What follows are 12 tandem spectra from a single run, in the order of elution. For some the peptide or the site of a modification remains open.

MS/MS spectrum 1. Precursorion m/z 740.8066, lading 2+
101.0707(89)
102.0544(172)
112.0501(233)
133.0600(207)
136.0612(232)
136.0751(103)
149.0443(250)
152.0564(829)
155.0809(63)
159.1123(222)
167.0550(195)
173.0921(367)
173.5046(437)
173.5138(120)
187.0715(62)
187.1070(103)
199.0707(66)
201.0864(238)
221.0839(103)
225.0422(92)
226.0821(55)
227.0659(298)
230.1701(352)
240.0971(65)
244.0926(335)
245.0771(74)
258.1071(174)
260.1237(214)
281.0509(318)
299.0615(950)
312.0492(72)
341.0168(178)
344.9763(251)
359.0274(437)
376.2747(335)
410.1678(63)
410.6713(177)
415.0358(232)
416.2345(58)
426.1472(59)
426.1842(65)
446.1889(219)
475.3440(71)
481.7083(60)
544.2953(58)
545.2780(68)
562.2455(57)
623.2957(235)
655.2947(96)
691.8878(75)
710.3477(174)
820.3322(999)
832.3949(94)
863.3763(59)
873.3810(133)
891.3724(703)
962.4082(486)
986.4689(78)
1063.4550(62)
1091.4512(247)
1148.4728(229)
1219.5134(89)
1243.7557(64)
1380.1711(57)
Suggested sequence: (+229.16)-GEEC(+57.02)DAAEGAEN
Conf.: high
Annotation:
- 102.05: imm(E)
- 133.06: y1
- 230.17: intact tag
- 244.09: y2-H2O
- 245.08: y2-NH3
- 258.11: int. DAA
- 416.23: b2
- 545.28: b3
- 820.33: b5
- 863.38: a6
- 891.37: b6
- 962.41: b7
- 1063.46: a8
- 1091.45: b8
- 1148.47: b9
- 1219.51: b10

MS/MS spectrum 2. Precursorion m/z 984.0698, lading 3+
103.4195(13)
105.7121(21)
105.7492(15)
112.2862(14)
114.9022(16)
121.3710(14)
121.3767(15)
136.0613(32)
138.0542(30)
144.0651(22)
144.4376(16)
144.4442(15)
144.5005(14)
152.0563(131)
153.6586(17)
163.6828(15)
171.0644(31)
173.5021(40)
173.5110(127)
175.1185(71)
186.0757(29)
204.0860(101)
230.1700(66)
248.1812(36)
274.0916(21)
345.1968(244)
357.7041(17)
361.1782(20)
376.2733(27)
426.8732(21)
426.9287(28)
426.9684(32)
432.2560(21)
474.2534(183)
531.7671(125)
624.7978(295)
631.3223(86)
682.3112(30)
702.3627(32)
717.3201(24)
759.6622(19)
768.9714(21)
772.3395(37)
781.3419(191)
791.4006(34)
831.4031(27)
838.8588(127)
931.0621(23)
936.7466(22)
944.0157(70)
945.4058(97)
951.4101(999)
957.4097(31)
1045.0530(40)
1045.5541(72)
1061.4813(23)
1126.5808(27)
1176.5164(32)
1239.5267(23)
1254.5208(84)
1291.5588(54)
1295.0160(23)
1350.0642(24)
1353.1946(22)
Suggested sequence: (+229.16)-N(+0.98)NT(+79.97)AAETEDDESDGEDRGGGTSGSLR
Conf.: medium
Competing matches: (+229.16)-NNTAAETEDDES(+79.97)DGEDRGGGTSGSLR at M+1 (very low)
Annotation, assuming the first:
- 175.12: y1
- 230.17: intact tag
- 345.20: b1
- 432.26: y4
- 474.25: y10^2
- 531.77: y11^2
- 624.80: y13^2
- 682.31: y14^2
- 717.32: y15-NH3^2
- 781.34: y16-H2O^2
- 791.40: y9
- 838.86: y17-H2O^2
- 951.41: p-H3PO4^3
- 1254.52: y25-H3PO4^2

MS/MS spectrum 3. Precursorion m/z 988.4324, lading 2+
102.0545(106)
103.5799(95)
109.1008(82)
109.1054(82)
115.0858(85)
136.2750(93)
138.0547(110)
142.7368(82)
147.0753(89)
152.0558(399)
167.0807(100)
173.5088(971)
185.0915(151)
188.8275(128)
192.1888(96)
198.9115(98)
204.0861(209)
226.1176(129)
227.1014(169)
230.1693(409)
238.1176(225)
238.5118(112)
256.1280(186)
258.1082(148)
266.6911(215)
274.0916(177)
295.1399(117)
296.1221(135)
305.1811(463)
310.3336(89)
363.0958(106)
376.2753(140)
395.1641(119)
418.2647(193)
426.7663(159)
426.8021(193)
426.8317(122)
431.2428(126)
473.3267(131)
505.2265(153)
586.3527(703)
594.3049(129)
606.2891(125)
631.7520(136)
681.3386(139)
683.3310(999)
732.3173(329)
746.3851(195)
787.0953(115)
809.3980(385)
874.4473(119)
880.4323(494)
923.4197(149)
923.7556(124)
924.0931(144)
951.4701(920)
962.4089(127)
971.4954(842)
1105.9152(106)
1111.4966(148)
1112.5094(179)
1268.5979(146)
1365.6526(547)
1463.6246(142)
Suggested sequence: (+229.16)-GGSYSQAAC(+57.02)SDSAQGSDV
Conf.: medium
Annotation:
- 230.17: intact tag
- 431.24: b3
- 505.23: y5
- 594.30: b4
- 681.34: b5
- 809.40: b6
- 880.43: b7
- 951.47: b8
- 1111.50: b9
- 1112.51: b9 isotope

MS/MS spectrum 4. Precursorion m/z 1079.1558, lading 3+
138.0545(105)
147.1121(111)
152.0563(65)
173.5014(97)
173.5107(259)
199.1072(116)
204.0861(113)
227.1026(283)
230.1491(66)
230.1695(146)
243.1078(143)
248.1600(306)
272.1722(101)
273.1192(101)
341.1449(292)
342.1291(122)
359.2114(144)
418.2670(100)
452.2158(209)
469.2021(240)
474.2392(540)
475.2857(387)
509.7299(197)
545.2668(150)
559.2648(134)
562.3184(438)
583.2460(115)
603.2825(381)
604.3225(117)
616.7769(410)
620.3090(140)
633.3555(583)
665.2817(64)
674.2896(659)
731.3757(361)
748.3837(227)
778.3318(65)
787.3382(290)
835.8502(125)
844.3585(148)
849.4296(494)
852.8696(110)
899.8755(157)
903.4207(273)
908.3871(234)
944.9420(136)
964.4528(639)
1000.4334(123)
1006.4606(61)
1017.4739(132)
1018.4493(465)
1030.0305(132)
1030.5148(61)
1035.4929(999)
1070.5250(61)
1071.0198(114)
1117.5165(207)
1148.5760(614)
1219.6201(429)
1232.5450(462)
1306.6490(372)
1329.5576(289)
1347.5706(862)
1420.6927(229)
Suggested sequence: no peptide assigned

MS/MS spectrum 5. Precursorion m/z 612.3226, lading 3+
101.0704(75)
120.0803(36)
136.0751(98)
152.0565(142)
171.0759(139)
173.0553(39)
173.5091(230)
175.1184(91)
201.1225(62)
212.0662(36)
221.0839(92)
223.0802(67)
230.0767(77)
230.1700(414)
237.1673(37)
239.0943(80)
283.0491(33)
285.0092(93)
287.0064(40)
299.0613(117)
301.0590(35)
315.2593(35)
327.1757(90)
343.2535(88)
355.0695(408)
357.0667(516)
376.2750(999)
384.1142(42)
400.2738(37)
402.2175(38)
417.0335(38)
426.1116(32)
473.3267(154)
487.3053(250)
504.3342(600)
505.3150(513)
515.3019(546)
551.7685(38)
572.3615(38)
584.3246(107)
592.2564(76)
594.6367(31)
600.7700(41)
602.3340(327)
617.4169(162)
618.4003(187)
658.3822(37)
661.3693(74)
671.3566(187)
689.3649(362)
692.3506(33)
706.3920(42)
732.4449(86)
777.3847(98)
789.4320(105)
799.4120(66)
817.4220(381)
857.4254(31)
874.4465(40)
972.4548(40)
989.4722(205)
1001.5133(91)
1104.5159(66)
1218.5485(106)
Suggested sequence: (+229.16)-IGDSSQGDNN(+0.98)LQK(+229.16)
Conf.: fairly high
Annotation:
- 101.07: imm(Q)
- 173.06: int. GD
- 230.08: int. DN
- 230.17: intact tag
- 315.26: a1
- 343.25: b1
- 376.28: y1
- 400.27: b2
- 487.31: a3
- 504.33: y2
- 515.30: b3
- 584.32: b4-H2O
- 602.33: b4
- 617.42: y3
- 661.37: a5
- 671.36: b5-H2O
- 689.36: b5
- 732.44: y4
- 789.43: a6
- 799.41: b6-H2O
- 817.42: b6
- 857.43: b7-NH3
- 874.45: b7
- 972.45: b8-NH3
- 989.47: b8
- 1001.51: y7-NH3
- 1218.55: b10

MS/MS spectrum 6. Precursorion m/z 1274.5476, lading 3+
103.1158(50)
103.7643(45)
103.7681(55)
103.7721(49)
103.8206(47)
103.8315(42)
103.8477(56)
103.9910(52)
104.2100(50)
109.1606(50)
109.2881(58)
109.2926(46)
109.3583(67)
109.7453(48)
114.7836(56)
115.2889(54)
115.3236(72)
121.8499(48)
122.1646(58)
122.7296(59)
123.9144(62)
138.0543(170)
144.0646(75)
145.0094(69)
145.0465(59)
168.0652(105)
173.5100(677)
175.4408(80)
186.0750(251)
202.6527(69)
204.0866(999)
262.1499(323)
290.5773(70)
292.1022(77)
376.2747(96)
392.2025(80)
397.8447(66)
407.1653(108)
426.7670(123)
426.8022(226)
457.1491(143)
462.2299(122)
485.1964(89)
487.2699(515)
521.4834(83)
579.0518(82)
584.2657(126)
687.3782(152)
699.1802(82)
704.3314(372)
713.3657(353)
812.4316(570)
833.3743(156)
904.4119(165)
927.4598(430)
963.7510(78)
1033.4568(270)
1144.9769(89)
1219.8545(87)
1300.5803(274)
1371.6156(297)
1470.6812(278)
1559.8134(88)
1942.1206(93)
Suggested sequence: (+229.16)-QEPEVN(+0.98)GGSGDAVPSGNEVSENM(+15.99)EEEAENQAESR
Conf.: medium
Competing matches: (+229.16)-QEPEVN(+0.98)GGSGDAVP(+15.99)SGNEVSENMEEEAENQAESR (very low)
The fragments leave the site open.
Annotation, assuming the first:
- 262.15: y2
- 462.23: y4
- 485.20: int. PSGNE
- 487.27: b2
- 584.27: int. PSGNEV
- 704.33: y6
- 713.37: b4
- 812.43: b5
- 833.37: y7
- 904.41: y8
- 927.46: b6
- 1033.46: y9
- 1300.58: b11
- 1371.62: b12
- 1470.68: b13

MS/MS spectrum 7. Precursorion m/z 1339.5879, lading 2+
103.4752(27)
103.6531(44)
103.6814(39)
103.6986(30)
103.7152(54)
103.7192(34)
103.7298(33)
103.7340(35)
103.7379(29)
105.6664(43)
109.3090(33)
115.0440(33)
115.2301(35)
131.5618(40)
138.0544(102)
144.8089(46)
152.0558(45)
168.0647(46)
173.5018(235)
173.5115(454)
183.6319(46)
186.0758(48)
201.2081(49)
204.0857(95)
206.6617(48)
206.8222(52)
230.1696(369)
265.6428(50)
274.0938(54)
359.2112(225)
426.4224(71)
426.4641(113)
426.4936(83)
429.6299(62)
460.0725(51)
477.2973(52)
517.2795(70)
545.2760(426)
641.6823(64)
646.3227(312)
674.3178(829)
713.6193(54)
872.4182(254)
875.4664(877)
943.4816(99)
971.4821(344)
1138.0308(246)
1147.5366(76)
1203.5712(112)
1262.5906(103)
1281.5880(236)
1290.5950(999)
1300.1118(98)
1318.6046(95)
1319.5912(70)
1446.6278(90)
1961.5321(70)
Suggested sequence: (+229.16)-EGEEPTVYS(+79.97)DEEEPK(+229.16)DESA
Conf.: medium
Annotation:
- 230.17: intact tag
- 359.21: b1
- 517.28: a3
- 545.28: b3
- 646.32: a4
- 674.32: b4
- 872.42: b6
- 875.47: y6
- 971.48: b7
- 1138.03: b16-H3PO4^2
- 1203.57: b9-H3PO4
- 1262.59: y9
- 1290.60: p-H3PO4^2
- 1318.60: b10-H3PO4
- 1446.63: y11-H3PO4

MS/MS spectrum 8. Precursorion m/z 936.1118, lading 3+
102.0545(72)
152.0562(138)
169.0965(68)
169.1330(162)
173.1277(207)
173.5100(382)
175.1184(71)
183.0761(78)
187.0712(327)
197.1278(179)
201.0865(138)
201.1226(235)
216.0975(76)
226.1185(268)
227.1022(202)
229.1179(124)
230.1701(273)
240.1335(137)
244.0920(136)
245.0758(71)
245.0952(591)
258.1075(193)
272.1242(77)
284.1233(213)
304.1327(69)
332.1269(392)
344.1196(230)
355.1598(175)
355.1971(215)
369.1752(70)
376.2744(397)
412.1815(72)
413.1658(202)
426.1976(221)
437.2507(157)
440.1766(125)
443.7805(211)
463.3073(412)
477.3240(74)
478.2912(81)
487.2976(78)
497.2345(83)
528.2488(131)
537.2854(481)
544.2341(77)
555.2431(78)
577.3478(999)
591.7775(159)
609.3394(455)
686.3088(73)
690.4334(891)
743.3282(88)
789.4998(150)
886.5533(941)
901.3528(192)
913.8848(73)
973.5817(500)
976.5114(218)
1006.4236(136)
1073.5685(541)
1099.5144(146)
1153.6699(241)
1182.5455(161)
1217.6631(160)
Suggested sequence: IDEDGENTQIEDTEPM(+15.99)SPVLNSK(+229.16)
Conf.: medium
Competing matches: IDEDGENTQIEDTEP(+15.99)MSPVLNSK(+229.16) (very low)
The fragments leave the site open.
Annotation, assuming the first:
- 102.05: imm(E)
- 201.12: a2
- 229.12: b2
- 230.17: intact tag
- 332.13: int. PM(+15.99)S
- 376.27: y1
- 443.78: y6^2
- 463.31: y2
- 478.29: y7-H2O^2
- 487.30: y7^2
- 528.25: int. PM(+15.99)SPV
- 577.35: y3
- 609.34: y9^2
- 690.43: y4
- 789.50: y5
- 886.55: y6
- 973.58: y7
- 1153.67: y9-CH4SO
- 1217.66: y9

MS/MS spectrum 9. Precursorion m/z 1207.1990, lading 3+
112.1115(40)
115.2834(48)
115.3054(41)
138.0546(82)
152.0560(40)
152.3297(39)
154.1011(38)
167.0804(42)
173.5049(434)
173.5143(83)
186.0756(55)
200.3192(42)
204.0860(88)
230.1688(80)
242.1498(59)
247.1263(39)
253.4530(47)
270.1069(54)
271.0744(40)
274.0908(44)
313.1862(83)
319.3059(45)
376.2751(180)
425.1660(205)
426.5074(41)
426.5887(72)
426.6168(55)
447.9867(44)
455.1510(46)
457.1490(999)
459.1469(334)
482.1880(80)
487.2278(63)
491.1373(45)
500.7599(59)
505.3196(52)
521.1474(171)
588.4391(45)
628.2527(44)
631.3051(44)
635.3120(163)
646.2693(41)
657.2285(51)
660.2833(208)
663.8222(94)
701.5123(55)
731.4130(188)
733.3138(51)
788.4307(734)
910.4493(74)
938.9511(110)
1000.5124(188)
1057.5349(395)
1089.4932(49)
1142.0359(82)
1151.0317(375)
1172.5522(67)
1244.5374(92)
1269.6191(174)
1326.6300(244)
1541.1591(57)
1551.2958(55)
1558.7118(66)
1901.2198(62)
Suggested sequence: (+229.16)-DM(+15.99)AEPSEAGDAPPDDGPPGELGPDGPDGPEEK(+229.16)
Conf.: medium
Competing matches: (+229.16)-DMAEP(+15.99)SEAGDAPPDDGPPGELGPDGPDGPEEK(+229.16) (very low)
The fragments leave the site open.
Annotation, assuming the first:
- 230.17: intact tag
- 270.11: int. DGP
- 376.28: y1
- 425.17: int. PPDD
- 482.19: int. PPDDG
- 500.76: y7^2
- 505.32: y2
- 635.31: y10^2
- 663.82: y11^2
- 731.41: y4
- 788.43: y5
- 910.45: y16^2
- 938.95: y17^2
- 1000.51: y7
- 1057.53: y8
- 1142.04: y21-H2O^2
- 1151.03: y21^2
- 1172.55: y9
- 1269.62: y10
- 1326.63: y11

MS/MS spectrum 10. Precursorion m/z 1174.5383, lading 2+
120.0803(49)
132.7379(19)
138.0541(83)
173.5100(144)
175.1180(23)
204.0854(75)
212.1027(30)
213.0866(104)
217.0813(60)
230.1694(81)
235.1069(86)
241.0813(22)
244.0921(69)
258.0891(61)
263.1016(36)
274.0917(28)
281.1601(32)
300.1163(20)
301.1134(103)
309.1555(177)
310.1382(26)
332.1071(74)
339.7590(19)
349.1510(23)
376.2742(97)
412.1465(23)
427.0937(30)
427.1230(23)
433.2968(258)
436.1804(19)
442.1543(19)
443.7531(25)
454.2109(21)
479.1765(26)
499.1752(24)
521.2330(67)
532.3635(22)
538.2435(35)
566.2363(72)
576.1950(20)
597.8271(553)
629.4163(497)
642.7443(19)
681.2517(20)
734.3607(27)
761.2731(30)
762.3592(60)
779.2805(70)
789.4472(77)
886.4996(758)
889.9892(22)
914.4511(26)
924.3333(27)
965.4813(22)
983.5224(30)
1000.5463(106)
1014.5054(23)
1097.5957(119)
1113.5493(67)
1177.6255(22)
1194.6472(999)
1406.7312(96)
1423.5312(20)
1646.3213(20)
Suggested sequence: DFSEDQGYPDPPNPC(+57.02)PVGK(+229.16)
Conf.: high
Annotation:
- 120.08: imm(F)
- 212.10: int. PN
- 213.09: int. PD
- 217.08: int. SE
- 230.17: intact tag
- 235.11: a2
- 244.09: int. DQ
- 258.09: int. PC(+57.02)
- 263.10: b2
- 301.11: int. DQG
- 309.16: int. PPN
- 310.14: int. PDP
- 332.11: int. SED
- 349.15: int. QGY
- 376.27: y1
- 433.30: y2
- 454.21: int. PC(+57.02)PV
- 479.18: b4
- 521.23: int. PDPPN
- 532.36: y3
- 566.24: int. PPNPC(+57.02)
- 576.20: b5-H2O
- 597.83: y9^2
- 629.42: y4
- 761.27: b7-H2O
- 779.28: b7
- 789.45: y5
- 886.50: y6
- 924.33: b8-H2O
- 983.52: y7-NH3
- 1000.55: y7
- 1097.60: y8
- 1177.63: y9-NH3
- 1194.65: y9
- 1406.73: y11

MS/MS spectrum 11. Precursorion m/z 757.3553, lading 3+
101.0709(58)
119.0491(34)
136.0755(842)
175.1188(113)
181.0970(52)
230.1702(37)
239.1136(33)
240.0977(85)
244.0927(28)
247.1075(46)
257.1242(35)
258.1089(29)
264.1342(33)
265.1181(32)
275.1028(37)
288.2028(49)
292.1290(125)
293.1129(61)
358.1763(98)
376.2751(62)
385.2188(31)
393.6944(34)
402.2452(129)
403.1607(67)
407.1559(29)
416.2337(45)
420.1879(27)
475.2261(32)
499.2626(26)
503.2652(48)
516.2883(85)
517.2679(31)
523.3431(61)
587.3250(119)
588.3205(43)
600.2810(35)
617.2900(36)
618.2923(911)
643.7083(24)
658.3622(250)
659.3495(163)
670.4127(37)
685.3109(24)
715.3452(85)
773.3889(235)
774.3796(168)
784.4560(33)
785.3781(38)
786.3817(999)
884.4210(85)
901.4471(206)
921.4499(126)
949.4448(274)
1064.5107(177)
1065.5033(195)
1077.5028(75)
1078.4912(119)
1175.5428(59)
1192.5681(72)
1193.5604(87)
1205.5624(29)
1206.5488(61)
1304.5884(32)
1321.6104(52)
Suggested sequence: (+229.16)-GESDPAYQQ(+0.98)YQDAANNLR
Conf.: low
Competing matches: (+229.16)-GESDPAYQ(+0.98)QYQDAANNLR (low)
The fragments leave the site open.
Annotation, assuming the first:
- 101.07: imm(Q)
- 136.08: imm(Y)
- 175.12: y1
- 230.17: intact tag
- 244.09: int. QD
- 257.12: int. AAN
- 258.11: int. QQ(+0.98)
- 264.13: int. YQ-CO
- 265.12: int. Q(+0.98)Y-CO
- 288.20: y2
- 292.13: int. YQ
- 293.11: int. Q(+0.98)Y
- 385.22: y3-NH3
- 402.25: y3
- 407.16: int. YQD
- 416.23: b2
- 499.26: y4-NH3
- 503.27: b3
- 516.29: y4
- 587.33: y5
- 600.28: b4-H2O
- 618.29: b4
- 658.36: y6
- 715.35: b5
- 773.39: y7
- 786.38: b6
- 884.42: y8-NH3
- 901.45: y8
- 921.45: a7
- 949.44: b7
- 1064.51: y9
- 1077.50: b8
- 1175.54: y10-H2O
- 1193.56: y10
- 1206.55: b9
- 1304.59: y11-NH3
- 1321.61: y11

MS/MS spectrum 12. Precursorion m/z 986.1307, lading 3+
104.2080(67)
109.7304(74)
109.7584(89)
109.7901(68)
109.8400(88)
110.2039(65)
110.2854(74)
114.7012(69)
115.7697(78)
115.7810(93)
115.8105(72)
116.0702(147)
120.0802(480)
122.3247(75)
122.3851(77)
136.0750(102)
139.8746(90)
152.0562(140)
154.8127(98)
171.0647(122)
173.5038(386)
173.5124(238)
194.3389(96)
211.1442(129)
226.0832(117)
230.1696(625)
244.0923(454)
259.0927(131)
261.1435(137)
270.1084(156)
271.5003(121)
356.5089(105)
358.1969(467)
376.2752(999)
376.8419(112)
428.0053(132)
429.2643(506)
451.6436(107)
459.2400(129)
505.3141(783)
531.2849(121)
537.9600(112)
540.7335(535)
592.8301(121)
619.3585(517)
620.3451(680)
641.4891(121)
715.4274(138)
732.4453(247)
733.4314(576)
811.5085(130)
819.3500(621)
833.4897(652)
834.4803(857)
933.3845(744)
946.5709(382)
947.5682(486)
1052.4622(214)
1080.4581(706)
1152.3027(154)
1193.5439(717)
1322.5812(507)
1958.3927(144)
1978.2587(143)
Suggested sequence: (+229.16)-DNMNDNFLEGEEEN(+0.98)ELTLNEK(+229.16)
Conf.: low
Competing matches: (+229.16)-DNMNDNFLEGEEENELTLN(+0.98)EK(+229.16) (low)
The fragments leave the site open.
Annotation, assuming the first:
- 120.08: imm(F)
- 226.08: int. NE-H2O
- 230.17: intact tag
- 244.09: int. NE
- 259.09: int. EE
- 376.28: y1
- 459.24: b2
- 505.31: y2
- 619.36: y3
- 715.43: y4-NH3
- 732.45: y4
- 819.35: b5
- 833.49: y5
- 933.38: b6
- 946.57: y6
- 1052.46: a7
- 1080.46: b7
- 1193.54: b8
- 1322.58: b9

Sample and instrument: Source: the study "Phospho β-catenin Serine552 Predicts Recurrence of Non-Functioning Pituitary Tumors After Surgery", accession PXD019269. The biological source of the sample is Homo sapiens. The sample: material: pituitary tumour tissue; clinical group: non-functioning pituitary tumour; extract: TiO2 phosphopeptide enrichment; tmt channels: non-invasive/non-recurrent (126), invasive (127, 129), recurrent (130); fraction: bRPLC fraction 5. Peptides were produced with trypsin as the protease. Tandem mass spectra were obtained on LTQ Orbitrap by means of HCD fragmentation.